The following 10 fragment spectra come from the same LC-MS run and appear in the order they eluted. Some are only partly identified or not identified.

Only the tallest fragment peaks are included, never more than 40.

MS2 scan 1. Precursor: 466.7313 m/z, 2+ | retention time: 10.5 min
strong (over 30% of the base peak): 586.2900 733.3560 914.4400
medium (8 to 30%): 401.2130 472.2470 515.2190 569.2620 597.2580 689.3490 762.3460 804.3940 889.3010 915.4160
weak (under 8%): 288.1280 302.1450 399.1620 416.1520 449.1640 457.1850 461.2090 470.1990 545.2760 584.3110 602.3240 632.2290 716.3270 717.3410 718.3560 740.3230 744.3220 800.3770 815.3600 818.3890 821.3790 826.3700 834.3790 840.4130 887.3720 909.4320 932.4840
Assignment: QAFNAPER
How sure: 0.99
Other contenders: -
Theoretical neutral mass: 931.4512 Da | Share of listed intensity explained: 54% | Bonds covered: 5 of 7 | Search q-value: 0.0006 | Measured neutral mass: 931.448 Da
Ions assigned:
mz,ion
401.2130,y3+
472.2470,y4+
586.2900,y5+
733.3560,y6+
804.3940,y7+
461.2090,b4+
569.2620,y5-NH3+
716.3270,y6-NH3+
515.2190,b5-NH3+
740.3230,b7-H2O+

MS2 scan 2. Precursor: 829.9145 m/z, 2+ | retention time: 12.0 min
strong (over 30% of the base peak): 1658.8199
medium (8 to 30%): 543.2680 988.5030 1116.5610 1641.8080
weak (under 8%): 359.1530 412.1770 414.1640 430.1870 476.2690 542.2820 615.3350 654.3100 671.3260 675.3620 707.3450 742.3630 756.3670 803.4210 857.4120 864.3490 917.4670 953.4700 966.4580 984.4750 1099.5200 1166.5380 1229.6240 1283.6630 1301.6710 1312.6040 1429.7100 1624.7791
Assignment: TQEALQANQQAETVK
How sure: 0.99
Other contenders: -
Theoretical neutral mass: 1657.8271 Da | Share of listed intensity explained: 87% | Bonds covered: 10 of 14 | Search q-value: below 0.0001 | Measured neutral mass: 1657.814 Da
Ions assigned:
mz,ion
476.2690,y4+
675.3620,y6+
803.4210,y7+
917.4670,y8+
988.5030,y9+
1116.5610,y10+
1229.6240,y11+
615.3350,y11++
1429.7100,y13+
359.1530,b3+
430.1870,b4+
543.2680,b5+
671.3260,b6+
742.3630,b7+
984.4750,b9+
1312.6040,b12+
1099.5200,y10-NH3+
1283.6630,y12-NH3+
412.1770,b4-H2O+
654.3100,b6-NH3+
966.4580,b9-H2O+
1166.5380,b11-NH3+
1658.8199,precursor+

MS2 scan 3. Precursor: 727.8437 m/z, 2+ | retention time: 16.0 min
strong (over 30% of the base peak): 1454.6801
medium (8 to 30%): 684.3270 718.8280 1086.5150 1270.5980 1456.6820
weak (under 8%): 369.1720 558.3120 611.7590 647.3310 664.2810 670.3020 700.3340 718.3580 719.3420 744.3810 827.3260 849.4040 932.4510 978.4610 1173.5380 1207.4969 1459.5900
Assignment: SPPSPGGMGEPSGGIK
How sure: 0.90
Other contenders: -
Theoretical neutral mass: 1453.6871 Da | Share of listed intensity explained: 77% | Bonds covered: 5 of 15 | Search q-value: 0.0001 | Measured neutral mass: 1453.673 Da
Ions assigned:
mz,ion
744.3810,y8+
1086.5150,y12+
1173.5380,y13+
1270.5980,y14+
684.3270,y15++
369.1720,b4+
1454.6801,precursor+

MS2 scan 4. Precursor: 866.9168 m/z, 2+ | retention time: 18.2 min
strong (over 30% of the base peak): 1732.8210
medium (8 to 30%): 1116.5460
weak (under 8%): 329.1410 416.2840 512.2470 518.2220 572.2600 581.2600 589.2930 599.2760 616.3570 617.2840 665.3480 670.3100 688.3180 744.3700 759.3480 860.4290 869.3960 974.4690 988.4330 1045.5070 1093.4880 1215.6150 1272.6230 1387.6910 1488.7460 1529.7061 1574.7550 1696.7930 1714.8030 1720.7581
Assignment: ASSTGGGVAANDEAEIVGK
How sure: 0.99
Other contenders: -
Theoretical neutral mass: 1731.8275 Da | Share of listed intensity explained: 87% | Bonds covered: 13 of 18 | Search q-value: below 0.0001 | Measured neutral mass: 1731.819 Da
Ions assigned:
mz,ion
416.2840,y4+
616.3570,y6+
860.4290,y8+
974.4690,y9+
1045.5070,y10+
1116.5460,y11+
1215.6150,y12+
1272.6230,y13+
665.3480,y14++
744.3700,y16++
1574.7550,y17+
518.2220,b7+
617.2840,b8+
688.3180,b9+
759.3480,b10+
988.4330,b12+
1529.7061,b17+
329.1410,b4-H2O+
599.2760,b8-H2O+
670.3100,b9-H2O+
589.2930,a8+
1732.8210,precursor+

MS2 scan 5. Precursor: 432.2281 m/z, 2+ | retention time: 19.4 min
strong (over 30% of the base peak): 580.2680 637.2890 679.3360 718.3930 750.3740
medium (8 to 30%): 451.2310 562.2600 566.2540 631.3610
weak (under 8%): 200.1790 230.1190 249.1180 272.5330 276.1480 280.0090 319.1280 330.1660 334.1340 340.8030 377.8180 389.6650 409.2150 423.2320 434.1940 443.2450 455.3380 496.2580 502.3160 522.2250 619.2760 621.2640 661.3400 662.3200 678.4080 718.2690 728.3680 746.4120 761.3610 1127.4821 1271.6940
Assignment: IAVEFER
How sure: 0.85
Other contenders: -
Theoretical neutral mass: 862.4549 Da | Share of listed intensity explained: 52% | Bonds covered: 4 of 6 | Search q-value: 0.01 | Measured neutral mass: 862.442 Da
Ions assigned:
mz,ion
451.2310,y3+
580.2680,y4+
679.3360,y5+
750.3740,y6+
562.2600,y4-H2O+
661.3400,y5-H2O+
662.3200,y5-NH3+
423.2320,precursor-H2O++

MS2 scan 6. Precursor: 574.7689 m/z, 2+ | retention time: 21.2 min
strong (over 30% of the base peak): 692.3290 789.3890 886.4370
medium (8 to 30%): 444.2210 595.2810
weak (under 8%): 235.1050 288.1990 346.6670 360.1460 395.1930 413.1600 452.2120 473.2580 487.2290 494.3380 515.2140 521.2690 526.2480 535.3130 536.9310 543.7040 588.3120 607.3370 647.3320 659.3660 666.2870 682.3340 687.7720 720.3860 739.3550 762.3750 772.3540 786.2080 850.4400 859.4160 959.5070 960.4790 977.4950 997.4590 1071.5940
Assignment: DFPPPGAEYR
How sure: 0.90
Other contenders: -
Theoretical neutral mass: 1147.5298 Da | Share of listed intensity explained: 67% | Bonds covered: 4 of 9 | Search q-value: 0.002 | Measured neutral mass: 1147.523 Da
Ions assigned:
mz,ion
595.2810,y5+
692.3290,y6+
346.6670,y6++
789.3890,y7+
395.1930,y7++
886.4370,y8+
360.1460,b3+
772.3540,y7-NH3+
235.1050,a2+
452.2120,internal PPGAE

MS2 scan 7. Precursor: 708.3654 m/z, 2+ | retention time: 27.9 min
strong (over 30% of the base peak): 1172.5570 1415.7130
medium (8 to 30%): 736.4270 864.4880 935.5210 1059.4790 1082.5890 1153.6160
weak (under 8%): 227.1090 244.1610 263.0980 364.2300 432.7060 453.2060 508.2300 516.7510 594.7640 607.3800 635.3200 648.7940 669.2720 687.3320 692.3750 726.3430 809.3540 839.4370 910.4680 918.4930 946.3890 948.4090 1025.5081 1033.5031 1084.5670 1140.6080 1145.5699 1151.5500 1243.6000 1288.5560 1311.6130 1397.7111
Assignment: FDAFAQEHLIPK
How sure: 0.99
Other contenders: -
Theoretical neutral mass: 1414.7245 Da | Share of listed intensity explained: 76% | Bonds covered: 10 of 11 | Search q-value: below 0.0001 | Measured neutral mass: 1414.716 Da
Ions assigned:
mz,ion
244.1610,y2+
607.3800,y5+
736.4270,y6+
864.4880,y7+
935.5210,y8+
1082.5890,y9+
1153.6160,y10+
263.0980,b2+
809.3540,b7+
946.3890,b8+
1059.4790,b9+
1172.5570,b10+
635.3200,b11++
918.4930,y8-NH3+
1415.7130,precursor+
364.2300,internal HLI

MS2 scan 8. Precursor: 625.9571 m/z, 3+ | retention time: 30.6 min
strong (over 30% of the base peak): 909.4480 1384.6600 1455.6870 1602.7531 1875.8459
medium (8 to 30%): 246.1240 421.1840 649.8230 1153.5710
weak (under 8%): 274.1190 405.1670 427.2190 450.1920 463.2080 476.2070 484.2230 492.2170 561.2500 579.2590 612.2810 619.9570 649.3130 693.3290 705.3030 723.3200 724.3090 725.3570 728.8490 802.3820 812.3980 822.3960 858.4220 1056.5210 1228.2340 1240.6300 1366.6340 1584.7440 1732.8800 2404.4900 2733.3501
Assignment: C[Carbamidomethyl]LFASGSPFPSLEHNGR
How sure: 0.99
Other contenders: -
Theoretical neutral mass: 1874.8734 Da | Share of listed intensity explained: 73% | Bonds covered: 11 of 16 | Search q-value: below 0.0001 | Measured neutral mass: 1874.849 Da
Ions assigned:
mz,ion
612.2810,y5+
725.3570,y6+
812.3980,y7+
909.4480,y8+
1056.5210,y9+
1153.5710,y10+
649.3130,y12++
1384.6600,y13+
1455.6870,y14+
1602.7531,y15+
858.4220,y16++
274.1190,b2+
421.1840,b3+
492.2170,b4+
579.2590,b5+
723.3200,b7+
1366.6340,y13-H2O+
1584.7440,y15-H2O+
561.2500,b5-H2O+
705.3030,b7-H2O+
246.1240,a2+
619.9570,precursor-H2O+++
427.2190,internal PSLE

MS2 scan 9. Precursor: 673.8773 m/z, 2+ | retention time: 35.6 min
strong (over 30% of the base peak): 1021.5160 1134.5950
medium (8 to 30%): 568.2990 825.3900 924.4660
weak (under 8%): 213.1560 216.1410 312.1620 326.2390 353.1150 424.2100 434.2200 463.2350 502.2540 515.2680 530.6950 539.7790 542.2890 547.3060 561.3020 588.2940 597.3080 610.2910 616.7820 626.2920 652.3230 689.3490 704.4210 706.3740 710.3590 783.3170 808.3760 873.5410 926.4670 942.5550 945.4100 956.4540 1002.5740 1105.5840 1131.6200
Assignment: IVLPVDYITADK
How sure: 0.99
Other contenders: -
Theoretical neutral mass: 1345.7493 Da | Share of listed intensity explained: 76% | Bonds covered: 7 of 11 | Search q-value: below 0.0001 | Measured neutral mass: 1345.740 Da
Ions assigned:
mz,ion
434.2200,y4+
547.3060,y5+
710.3590,y6+
825.3900,y7+
924.4660,y8+
1021.5160,y9+
1134.5950,y10+
213.1560,b2+
326.2390,b3+
808.3760,y7-NH3+
502.2540,y9-H2O++
588.2940,internal PVDYI

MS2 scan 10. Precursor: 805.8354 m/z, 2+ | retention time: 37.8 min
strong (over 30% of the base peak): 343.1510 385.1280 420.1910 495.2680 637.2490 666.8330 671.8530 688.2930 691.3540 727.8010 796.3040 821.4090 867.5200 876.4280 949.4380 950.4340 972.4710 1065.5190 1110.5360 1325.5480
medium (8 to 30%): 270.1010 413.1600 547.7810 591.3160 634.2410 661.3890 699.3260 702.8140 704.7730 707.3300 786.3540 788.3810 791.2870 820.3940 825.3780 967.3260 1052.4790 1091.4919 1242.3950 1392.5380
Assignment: unknown
Measured neutral mass: 1609.656 Da

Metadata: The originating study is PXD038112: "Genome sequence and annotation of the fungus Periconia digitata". Sample: Periconia digitata. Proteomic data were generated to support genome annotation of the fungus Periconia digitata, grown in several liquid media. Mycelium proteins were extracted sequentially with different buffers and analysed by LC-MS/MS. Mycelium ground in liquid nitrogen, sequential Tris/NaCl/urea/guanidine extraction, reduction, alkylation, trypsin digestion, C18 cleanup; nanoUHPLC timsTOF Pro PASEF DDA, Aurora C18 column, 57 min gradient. Recorded for this sample: strain: Y3 (CNCM I-4278); material: mycelium. Enzyme used for proteolysis: trypsin. MS instrument: timsTOF Pro.